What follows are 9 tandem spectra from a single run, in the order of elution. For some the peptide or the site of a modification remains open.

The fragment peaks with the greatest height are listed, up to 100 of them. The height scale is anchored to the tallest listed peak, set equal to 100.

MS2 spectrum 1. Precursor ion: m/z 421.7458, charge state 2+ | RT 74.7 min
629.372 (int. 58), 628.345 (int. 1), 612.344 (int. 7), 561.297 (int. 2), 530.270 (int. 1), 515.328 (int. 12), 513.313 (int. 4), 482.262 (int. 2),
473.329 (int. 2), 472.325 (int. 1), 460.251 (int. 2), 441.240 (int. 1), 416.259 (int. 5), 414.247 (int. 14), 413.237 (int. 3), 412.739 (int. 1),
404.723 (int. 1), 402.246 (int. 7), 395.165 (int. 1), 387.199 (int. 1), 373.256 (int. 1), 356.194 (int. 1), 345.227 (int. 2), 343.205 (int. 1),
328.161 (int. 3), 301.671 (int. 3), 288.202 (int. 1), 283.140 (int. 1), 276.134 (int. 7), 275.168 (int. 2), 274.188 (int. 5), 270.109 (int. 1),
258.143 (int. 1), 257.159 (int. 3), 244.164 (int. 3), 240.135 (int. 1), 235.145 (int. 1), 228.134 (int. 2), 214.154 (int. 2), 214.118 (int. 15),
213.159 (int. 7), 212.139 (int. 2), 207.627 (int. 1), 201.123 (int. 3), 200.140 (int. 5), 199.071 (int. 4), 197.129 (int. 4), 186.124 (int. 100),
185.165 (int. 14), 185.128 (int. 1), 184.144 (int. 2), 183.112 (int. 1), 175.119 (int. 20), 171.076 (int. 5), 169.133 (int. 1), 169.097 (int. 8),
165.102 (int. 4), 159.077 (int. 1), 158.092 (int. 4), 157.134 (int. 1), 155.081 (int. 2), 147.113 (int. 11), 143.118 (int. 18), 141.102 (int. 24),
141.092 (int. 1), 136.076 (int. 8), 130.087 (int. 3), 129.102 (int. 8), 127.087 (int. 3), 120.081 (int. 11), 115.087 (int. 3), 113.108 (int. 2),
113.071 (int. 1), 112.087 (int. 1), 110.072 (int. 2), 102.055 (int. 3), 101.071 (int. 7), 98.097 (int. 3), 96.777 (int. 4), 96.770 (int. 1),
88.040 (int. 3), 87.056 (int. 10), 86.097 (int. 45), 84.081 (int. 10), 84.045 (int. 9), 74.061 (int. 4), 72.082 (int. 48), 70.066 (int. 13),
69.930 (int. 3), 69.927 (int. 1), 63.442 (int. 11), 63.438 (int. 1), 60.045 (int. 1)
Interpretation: [Carbamidomethyl]-GVNLQVR
Confidence: tentative, 50%
Fragment assignments: immonium V at 72.082, immonium Q-NH3 at 84.045, immonium L/I at 86.097, a1 at 87.056, immonium Q at 101.071, immonium R-NH3 at 112.087, y1-NH3 at 158.092, y1 at 175.119, a2 at 186.124, int. NL-CO at 200.140, b2 at 214.118, int. NL at 228.134, y2-NH3 at 257.159, y2 at 274.188, b3 at 328.161, int. NLQ at 356.194, y3 at 402.246, precursor-H2O++ at 412.739, y4 at 515.328, y5-NH3 at 612.344, y5 at 629.372

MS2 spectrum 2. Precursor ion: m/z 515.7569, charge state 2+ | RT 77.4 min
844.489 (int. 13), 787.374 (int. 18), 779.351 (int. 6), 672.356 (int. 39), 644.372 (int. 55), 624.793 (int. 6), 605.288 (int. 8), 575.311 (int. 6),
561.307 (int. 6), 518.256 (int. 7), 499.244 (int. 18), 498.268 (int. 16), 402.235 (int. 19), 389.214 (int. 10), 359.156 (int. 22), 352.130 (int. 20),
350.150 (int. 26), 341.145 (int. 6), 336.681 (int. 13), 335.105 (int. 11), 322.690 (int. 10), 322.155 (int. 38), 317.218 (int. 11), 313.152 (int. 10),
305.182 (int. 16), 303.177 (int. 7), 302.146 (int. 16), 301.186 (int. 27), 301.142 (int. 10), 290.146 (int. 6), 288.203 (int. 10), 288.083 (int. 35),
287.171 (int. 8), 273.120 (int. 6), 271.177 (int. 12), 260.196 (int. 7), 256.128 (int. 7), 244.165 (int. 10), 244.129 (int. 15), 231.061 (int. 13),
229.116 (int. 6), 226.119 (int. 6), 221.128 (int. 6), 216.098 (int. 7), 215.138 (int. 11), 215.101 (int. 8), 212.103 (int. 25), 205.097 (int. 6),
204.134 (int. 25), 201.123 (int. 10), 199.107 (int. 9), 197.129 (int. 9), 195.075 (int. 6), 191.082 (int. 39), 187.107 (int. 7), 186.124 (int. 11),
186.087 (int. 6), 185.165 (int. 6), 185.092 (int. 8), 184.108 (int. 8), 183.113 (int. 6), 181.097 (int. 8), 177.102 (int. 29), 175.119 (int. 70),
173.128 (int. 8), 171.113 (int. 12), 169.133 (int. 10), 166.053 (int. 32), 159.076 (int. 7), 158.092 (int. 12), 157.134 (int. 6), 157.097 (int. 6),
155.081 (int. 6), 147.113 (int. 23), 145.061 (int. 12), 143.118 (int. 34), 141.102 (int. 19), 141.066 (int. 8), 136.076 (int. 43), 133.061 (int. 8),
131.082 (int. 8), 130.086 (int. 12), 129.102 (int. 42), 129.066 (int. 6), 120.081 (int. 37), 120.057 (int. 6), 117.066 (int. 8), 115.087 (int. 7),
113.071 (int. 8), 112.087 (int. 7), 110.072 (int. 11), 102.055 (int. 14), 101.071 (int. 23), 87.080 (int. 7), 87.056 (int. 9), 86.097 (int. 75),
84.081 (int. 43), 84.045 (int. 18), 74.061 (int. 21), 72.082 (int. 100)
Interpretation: SGVDPEE[Carbamidomethyl]LK
Confidence: speculative, 35%
Lower-ranked matches: SGVDPE[Carbamidomethyl]ELK (speculative, 35%)
Fragment assignments, assuming the first: immonium V at 72.082, immonium E-H2O at 84.045, immonium K-NH3 at 84.081, immonium L/I at 86.097, immonium E at 102.055, a2 at 117.066, y1-H2O at 129.102, y1-NH3 at 130.086, b2 at 145.061, y1 at 147.113, b3-H2O at 226.119, b3 at 244.129, y2 at 260.196, y5++ at 336.681, b4-H2O at 341.145, b4 at 359.156, y5 at 672.356

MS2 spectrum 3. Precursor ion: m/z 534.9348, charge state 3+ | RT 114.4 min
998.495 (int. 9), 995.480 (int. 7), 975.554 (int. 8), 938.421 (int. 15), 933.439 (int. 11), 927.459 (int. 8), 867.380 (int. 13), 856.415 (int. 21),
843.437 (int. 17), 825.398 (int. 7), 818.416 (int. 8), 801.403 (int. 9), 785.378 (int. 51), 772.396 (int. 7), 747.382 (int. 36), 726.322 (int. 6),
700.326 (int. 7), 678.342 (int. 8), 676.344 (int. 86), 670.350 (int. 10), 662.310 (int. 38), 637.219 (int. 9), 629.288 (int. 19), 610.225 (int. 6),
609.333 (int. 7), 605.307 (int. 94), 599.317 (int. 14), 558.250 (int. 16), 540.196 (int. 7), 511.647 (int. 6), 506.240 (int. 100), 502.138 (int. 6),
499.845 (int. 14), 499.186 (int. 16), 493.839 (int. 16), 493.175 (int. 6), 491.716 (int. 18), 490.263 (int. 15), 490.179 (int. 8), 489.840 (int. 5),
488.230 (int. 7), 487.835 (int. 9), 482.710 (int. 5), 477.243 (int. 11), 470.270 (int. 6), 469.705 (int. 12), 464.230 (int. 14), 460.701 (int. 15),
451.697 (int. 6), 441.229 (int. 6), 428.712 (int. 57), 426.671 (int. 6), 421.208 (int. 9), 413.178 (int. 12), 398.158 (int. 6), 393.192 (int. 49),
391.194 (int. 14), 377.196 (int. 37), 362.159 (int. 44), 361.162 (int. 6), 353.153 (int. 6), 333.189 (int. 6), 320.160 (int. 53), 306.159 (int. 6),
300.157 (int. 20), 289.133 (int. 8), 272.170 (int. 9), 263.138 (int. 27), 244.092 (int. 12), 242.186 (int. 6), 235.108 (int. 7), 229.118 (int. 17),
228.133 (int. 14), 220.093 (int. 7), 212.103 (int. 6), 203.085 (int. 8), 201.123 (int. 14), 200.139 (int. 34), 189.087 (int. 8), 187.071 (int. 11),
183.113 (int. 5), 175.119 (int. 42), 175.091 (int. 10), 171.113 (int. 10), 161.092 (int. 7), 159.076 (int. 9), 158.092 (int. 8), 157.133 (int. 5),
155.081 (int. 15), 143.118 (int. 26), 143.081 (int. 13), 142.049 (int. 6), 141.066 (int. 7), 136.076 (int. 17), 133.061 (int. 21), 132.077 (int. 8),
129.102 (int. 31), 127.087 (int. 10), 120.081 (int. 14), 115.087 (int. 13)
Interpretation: [Carbamidomethyl]-GLKNEADAAAVEAMR
Confidence: tentative, 50%
Lower-ranked matches: GLK[Carbamidomethyl]NEADAAAVEAMR (speculative, 15%)
Fragment assignments, assuming the first: int. AA-CO at 115.087, int. AA at 143.081, int. AV-CO at 143.118, y1-NH3 at 158.092, int. AD-CO at 159.076, int. AV at 171.113, int. AM-CO at 175.091, y1 at 175.119, int. AD at 187.071, a2 at 200.139, int. VE-CO at 201.123, int. AM at 203.085, b2 at 228.133, int. VE at 229.118, int. LK at 242.186, int. NE at 244.092, y2-NH3 at 289.133, b5++ at 300.157, y2 at 306.159, y3 at 377.196, b7++ at 393.192, b8++ at 428.712, b9++ at 464.230, b4 at 470.270, y4-H2O at 488.230, y4 at 506.240, b5 at 599.317, y5 at 605.307, b6 at 670.350, y6 at 676.344, y7 at 747.382, b7 at 785.378, y8 at 818.416, b8 at 856.415, b9 at 927.459, y9 at 933.439, b10 at 998.495

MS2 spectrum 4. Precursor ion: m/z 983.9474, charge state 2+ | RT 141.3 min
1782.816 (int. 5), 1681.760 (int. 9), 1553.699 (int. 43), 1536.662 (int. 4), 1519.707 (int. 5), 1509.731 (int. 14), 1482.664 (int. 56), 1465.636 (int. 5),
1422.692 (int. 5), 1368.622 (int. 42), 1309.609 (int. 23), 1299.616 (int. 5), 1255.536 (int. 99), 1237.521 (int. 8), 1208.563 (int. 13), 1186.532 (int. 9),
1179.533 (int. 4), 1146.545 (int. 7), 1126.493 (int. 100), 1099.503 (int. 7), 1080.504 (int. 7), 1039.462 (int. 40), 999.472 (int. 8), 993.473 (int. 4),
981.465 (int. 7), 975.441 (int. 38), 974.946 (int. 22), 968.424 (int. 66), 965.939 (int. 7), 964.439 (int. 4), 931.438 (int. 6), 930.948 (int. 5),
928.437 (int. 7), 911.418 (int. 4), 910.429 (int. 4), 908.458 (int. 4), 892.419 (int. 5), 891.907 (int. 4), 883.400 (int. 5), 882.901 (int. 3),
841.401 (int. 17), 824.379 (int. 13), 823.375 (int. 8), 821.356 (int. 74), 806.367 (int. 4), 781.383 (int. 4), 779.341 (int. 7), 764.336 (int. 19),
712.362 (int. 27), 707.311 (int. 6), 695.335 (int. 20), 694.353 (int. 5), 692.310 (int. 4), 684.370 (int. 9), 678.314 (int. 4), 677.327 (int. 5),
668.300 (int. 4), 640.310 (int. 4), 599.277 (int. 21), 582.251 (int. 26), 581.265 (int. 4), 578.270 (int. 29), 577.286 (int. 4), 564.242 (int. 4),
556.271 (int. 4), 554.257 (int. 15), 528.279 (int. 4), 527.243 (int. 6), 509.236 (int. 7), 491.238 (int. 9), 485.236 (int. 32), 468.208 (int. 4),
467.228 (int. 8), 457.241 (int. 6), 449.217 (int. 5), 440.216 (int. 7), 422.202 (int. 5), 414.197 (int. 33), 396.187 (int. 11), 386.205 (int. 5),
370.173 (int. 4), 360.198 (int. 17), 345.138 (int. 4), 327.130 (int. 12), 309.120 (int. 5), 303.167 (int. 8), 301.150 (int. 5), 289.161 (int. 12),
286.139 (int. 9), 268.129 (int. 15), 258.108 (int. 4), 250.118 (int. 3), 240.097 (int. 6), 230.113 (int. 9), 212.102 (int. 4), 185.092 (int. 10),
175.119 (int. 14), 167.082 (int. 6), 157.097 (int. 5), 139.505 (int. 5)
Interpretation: PSTQANLESAFGGESMANR
Confidence: firm, 99%
Fragment assignments: a2 at 157.097, b2-H2O at 167.082, y1 at 175.119, b2 at 185.092, int. TQ-H2O at 212.102, int. TQ at 230.113, b3-H2O at 268.129, b3 at 286.139, y2 at 289.161, int. TQA at 301.150, y3 at 360.198, a4 at 386.205, b4-H2O at 396.187, b4 at 414.197, a5 at 457.241, b5-H2O at 467.228, b5-NH3 at 468.208, b5 at 485.236, y4 at 491.238, y5 at 578.270, b6-H2O at 581.265, b6-NH3 at 582.251, b6 at 599.277, a7 at 684.370, b7-H2O at 694.353, b7-NH3 at 695.335, y6 at 707.311, b7 at 712.362, y7 at 764.336, y8 at 821.356, b8-NH3 at 824.379, b8 at 841.401, y17-H2O++ at 882.901, y17-NH3++ at 883.400, y17++ at 891.907, b9-H2O at 910.429, b9-NH3 at 911.418, b9 at 928.437, y9 at 968.424, precursor-H2O++ at 974.946, precursor-NH3++ at 975.441, b10-H2O at 981.465, b10 at 999.472, y10 at 1039.462, y11 at 1126.493, b11 at 1146.545, b12-NH3 at 1186.532, y12-H2O at 1237.521, y12 at 1255.536, y13 at 1368.622, y14-NH3 at 1465.636, y14 at 1482.664, y15-NH3 at 1536.662, y15 at 1553.699, y16 at 1681.760, y17 at 1782.816

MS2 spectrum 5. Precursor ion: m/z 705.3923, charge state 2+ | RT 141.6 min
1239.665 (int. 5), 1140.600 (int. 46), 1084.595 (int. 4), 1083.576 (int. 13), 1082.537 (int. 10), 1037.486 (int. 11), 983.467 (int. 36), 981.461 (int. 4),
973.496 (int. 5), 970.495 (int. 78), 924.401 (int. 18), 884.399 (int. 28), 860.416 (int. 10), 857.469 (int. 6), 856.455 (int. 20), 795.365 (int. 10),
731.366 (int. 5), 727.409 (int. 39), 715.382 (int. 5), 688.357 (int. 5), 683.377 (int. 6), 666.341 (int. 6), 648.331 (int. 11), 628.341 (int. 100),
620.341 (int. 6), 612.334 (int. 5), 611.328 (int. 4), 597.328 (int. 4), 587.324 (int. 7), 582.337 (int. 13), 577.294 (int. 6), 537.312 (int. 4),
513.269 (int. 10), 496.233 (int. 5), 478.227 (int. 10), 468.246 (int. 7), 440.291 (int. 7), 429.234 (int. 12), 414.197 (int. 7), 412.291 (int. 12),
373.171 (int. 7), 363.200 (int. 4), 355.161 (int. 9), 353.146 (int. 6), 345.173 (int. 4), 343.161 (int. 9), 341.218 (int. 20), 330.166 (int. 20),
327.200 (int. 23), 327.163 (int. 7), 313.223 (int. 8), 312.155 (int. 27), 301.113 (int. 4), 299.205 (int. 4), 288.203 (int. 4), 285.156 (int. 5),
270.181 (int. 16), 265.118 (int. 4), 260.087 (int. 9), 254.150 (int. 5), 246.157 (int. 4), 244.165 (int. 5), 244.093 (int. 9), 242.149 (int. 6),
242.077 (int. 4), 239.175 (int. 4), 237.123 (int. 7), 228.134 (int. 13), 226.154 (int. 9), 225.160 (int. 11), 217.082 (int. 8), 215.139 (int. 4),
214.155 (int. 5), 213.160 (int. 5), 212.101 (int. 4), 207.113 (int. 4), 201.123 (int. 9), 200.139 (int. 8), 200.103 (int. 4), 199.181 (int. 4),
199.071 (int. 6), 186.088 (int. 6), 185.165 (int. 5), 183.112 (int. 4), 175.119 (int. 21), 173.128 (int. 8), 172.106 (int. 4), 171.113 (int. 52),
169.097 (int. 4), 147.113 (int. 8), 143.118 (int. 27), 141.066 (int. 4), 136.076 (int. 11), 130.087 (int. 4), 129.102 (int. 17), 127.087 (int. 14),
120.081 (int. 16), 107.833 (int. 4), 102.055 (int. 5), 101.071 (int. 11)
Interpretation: VAVGINEVPS[Formyl]GLAR
Confidence: good, 85%
Fragment assignments: immonium E at 102.055, a2 at 143.118, b2 at 171.113, y1 at 175.119, int. IN-CO at 200.139, int. IN at 228.134, int. GLA at 242.149, int. NE at 244.093, y2 at 246.157, b3 at 270.181, int. GIN at 285.156, a4 at 299.205, int. VPS[Formyl] at 312.155, b4 at 327.200, int. AVGI at 341.218, int. NEV at 343.161, a5 at 412.291, int. GINE at 414.197, b5 at 440.291, y12-H2O++ at 611.328, y12++ at 620.341, y6 at 628.341, b7-NH3 at 666.341, b7 at 683.377, y7 at 727.409, y8 at 856.455, y9 at 970.495, y10 at 1083.576, y11 at 1140.600, y12 at 1239.665

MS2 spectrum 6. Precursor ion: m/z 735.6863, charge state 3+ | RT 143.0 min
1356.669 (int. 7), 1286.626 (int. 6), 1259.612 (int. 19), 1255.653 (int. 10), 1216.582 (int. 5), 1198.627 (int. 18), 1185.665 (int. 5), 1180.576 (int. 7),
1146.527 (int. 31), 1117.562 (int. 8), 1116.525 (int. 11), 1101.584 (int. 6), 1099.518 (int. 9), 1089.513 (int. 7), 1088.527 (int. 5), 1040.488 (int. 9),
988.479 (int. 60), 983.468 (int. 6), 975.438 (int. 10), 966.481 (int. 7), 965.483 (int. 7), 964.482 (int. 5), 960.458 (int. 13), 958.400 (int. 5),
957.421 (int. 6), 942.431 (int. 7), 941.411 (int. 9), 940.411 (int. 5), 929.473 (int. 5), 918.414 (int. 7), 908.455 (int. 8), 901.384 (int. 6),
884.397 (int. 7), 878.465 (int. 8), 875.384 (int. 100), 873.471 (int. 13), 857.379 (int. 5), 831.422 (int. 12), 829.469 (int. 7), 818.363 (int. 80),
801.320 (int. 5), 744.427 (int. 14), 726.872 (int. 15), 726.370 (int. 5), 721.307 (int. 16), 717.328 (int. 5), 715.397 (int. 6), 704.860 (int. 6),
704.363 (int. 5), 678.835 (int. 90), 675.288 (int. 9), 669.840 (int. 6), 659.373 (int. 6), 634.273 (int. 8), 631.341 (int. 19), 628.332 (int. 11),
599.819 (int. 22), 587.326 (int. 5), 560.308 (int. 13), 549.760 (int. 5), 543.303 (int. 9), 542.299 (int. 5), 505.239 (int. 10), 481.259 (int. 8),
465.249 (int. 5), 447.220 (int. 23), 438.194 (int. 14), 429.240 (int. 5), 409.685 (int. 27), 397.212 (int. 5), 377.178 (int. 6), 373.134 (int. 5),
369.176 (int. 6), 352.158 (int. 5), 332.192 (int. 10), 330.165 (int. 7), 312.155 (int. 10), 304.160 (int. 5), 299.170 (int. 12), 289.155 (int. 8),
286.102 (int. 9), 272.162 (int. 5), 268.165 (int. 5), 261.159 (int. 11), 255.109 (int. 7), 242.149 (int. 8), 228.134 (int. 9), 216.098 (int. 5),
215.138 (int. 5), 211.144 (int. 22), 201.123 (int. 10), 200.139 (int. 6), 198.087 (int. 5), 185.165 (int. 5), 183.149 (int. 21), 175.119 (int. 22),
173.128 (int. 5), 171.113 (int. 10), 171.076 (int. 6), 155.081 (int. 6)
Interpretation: DSTSGNLSGVGLQLGPSEQSDR via the M+1 peak
Confidence: firm, 99%
Fragment assignments: y1 at 175.119, int. LGP at 268.165, b3-H2O at 286.102, int. GLQ at 299.170, y6-H2O++ at 352.158, b4-H2O at 373.134, y3 at 377.178, y7++ at 409.685, y8++ at 438.194, y4 at 505.239, y10-H2O++ at 549.760, y5 at 634.273, b7 at 675.288, y6 at 721.307, y7 at 818.363, y8-H2O at 857.379, y8 at 875.384, b10-NH3 at 901.384, b10 at 918.414, b11-H2O at 957.421, b11-NH3 at 958.400, b11 at 975.438, y9 at 988.479, b12 at 1088.527, y10 at 1116.525, b13 at 1216.582, y12 at 1286.626

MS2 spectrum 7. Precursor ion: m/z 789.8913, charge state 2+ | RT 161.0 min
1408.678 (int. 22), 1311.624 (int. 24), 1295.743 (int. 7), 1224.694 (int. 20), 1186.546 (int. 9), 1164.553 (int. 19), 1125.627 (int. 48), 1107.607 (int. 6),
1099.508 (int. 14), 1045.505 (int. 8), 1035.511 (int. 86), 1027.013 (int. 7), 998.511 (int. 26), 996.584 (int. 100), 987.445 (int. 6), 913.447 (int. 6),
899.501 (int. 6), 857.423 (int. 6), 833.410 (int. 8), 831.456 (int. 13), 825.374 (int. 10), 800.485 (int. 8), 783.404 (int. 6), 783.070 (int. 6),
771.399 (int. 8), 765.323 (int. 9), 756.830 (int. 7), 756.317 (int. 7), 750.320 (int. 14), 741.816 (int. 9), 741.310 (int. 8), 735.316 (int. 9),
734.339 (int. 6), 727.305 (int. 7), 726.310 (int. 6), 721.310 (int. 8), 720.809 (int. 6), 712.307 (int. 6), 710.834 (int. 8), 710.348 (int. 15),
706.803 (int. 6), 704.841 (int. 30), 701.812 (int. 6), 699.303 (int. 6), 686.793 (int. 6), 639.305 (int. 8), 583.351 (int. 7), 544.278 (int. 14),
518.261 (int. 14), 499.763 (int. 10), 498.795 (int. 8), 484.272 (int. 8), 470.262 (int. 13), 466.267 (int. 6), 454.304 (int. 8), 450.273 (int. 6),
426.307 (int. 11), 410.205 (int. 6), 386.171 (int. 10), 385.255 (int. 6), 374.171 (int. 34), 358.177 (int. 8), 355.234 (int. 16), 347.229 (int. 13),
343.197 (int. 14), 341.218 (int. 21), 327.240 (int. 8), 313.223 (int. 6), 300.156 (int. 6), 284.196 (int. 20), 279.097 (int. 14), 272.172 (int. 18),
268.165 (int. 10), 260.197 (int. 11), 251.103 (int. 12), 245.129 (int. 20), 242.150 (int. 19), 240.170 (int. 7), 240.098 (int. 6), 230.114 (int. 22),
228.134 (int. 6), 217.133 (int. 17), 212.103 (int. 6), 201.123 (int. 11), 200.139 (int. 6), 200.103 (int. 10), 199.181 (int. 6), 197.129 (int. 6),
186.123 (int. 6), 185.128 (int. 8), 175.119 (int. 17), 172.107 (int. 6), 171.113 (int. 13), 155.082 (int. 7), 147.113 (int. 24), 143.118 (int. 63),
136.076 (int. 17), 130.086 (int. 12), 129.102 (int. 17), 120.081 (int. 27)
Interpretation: [Carbamidomethyl]-LPFEPIDAATYER
Confidence: good, 90%
Fragment assignments: immonium F at 120.081, immonium Y at 136.076, a1 at 143.118, b1 at 171.113, y1 at 175.119, a2 at 240.170, b2 at 268.165, int. IDA at 300.156, int. PFE at 374.171, y9++ at 518.261, b4 at 544.278, y5 at 639.305, y12++ at 704.841, y6 at 710.348, y7 at 825.374, y9 at 1035.511, y10 at 1164.553, y11 at 1311.624, y12 at 1408.678

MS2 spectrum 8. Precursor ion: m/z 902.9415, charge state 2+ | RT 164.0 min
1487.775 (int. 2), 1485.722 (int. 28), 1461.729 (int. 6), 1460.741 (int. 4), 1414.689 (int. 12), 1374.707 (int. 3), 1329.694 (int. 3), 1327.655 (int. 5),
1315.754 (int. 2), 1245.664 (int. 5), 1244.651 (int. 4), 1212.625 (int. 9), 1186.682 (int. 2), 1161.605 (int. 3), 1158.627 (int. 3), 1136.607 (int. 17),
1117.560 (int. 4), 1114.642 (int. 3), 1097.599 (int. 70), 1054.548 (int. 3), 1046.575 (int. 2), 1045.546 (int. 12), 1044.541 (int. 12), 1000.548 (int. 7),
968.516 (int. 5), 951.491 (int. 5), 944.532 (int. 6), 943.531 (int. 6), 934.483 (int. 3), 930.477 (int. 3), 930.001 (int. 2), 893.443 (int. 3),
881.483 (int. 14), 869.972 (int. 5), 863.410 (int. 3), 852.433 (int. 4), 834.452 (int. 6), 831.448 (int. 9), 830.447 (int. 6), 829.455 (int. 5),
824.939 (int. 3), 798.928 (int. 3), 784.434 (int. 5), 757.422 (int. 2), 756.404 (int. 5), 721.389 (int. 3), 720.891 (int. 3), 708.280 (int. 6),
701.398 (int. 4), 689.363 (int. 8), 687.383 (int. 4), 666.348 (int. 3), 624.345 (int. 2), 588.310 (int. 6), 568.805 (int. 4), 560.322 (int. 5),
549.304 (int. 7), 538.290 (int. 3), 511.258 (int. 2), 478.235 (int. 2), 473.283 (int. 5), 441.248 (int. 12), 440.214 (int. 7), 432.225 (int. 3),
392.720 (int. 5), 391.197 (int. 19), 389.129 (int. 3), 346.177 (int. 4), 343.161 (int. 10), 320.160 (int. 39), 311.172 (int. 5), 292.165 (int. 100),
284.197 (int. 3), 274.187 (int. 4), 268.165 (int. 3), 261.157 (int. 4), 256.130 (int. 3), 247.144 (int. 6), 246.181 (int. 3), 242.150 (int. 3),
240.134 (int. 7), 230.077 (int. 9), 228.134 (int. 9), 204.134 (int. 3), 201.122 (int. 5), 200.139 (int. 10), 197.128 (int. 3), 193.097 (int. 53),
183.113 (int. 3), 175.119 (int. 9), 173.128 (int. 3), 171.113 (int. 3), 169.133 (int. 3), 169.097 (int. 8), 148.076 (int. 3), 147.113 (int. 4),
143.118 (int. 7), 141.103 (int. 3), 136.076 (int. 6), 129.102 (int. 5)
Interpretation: [Carbamidomethyl]-YVASDDPPTIEQWVK
Confidence: fair, 70%
Fragment assignments: y1-H2O at 129.102, immonium Y at 136.076, int. VA-CO at 143.118, y1 at 147.113, int. VA at 171.113, a1 at 193.097, y2 at 246.181, a2 at 292.165, b2 at 320.160, int. ASDD at 389.129, b3 at 391.197, b4 at 478.235, int. PPTIE at 538.290, y9++ at 549.304, y4 at 560.322, int. PPTIEQ at 666.348, y5 at 689.363, b6 at 708.280, y6-H2O at 784.434, y8 at 1000.548, y9 at 1097.599, y10 at 1212.625, y11 at 1327.655, y12 at 1414.689, y13 at 1485.722

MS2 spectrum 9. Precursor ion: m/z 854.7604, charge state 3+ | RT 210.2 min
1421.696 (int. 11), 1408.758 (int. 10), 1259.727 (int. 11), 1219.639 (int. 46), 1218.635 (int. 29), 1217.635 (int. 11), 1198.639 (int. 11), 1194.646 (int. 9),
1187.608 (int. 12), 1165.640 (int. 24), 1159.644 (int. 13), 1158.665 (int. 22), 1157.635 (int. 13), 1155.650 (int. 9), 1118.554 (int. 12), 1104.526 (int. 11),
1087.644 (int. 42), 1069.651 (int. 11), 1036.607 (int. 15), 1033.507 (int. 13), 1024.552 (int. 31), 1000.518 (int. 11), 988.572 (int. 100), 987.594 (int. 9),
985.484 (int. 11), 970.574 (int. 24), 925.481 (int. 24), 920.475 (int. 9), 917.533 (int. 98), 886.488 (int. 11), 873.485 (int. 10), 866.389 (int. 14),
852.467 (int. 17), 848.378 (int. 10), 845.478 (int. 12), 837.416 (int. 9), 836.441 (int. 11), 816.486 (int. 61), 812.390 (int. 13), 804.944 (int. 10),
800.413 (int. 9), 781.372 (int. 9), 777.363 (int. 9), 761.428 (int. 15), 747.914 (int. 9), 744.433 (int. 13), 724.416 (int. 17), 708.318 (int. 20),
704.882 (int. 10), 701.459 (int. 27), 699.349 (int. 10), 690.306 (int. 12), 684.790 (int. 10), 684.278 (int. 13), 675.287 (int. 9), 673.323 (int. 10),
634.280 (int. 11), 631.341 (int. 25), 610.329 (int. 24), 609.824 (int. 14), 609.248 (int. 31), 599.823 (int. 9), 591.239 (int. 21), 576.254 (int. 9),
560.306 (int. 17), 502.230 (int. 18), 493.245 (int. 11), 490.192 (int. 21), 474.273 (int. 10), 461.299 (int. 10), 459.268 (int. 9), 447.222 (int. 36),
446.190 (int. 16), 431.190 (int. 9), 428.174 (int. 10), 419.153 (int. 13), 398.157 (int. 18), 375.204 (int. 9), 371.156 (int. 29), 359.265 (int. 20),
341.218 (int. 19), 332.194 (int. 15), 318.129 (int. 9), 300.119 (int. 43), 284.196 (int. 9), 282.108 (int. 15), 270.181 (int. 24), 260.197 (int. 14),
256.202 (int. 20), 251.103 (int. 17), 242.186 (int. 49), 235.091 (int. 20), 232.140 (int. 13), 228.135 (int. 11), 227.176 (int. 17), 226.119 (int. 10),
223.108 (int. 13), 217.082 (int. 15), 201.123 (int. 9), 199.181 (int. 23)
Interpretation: DTTAGYVDFGSSTTAVATN[Deamidated]GATIVLK via the M+1 peak
Confidence: good, 90%
Fragment assignments: b2 at 217.082, y2-H2O at 242.186, y2 at 260.197, b3-H2O at 300.119, b3 at 318.129, y3 at 359.265, b4-H2O at 371.156, b5-H2O at 428.174, b5 at 446.190, y9++ at 459.268, b6-H2O at 591.239, b6 at 609.248, b7-H2O at 690.306, y7 at 701.459, b7 at 708.318, y15++ at 724.416, y8 at 816.486, y9 at 917.533, y10-H2O at 970.574, y10 at 988.572, y11 at 1087.644, y12 at 1158.665, y13 at 1259.727

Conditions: The enzyme used for digestion was trypsin. For these measurements the instrument was Q Exactive and fragmentation was done by HCD.